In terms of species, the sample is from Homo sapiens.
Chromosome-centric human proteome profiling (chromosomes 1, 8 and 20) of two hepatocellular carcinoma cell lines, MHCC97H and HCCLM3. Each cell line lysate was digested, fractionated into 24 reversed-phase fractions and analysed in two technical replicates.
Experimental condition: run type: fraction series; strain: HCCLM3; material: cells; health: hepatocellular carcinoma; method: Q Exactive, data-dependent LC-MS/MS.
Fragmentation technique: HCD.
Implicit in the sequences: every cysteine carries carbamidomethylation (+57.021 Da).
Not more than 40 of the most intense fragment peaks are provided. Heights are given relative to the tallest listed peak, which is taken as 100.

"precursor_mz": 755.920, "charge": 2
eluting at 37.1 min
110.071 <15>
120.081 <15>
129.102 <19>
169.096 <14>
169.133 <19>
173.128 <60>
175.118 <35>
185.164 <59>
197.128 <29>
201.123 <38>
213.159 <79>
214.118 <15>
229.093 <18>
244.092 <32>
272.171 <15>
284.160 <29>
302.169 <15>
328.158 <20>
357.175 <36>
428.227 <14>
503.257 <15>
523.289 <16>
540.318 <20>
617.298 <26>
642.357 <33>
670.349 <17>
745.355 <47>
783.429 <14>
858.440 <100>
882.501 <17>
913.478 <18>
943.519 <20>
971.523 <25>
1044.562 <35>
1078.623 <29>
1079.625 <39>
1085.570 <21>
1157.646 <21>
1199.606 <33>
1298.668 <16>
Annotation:
- y1 +R, 175.118
- y4 +AQE, 503.257
- y5 +N, 617.298
- y6 +Q, 745.355
- y7 +L, 858.440
- y8 +I, 971.523
- y9 +N, 1085.570
- y10 +N, 1199.606
- y11 +V, 1298.668
- b2 +VL, 213.159
- b5 +VNN, 540.318
- b10, 1079.625
- b5-NH3, 523.289
- a2, 185.164
- internal VN, 214.118
- internal NN, 229.093
- internal VNN, 328.158
Putative peptide: VLVNNILQNAQER
Estimated probability: 99%
Bonds covered: 10 of 12 | From protein: SNARE-associated protein Snapin (SNAPIN, O95295) | Observed mass: 1509.825 Da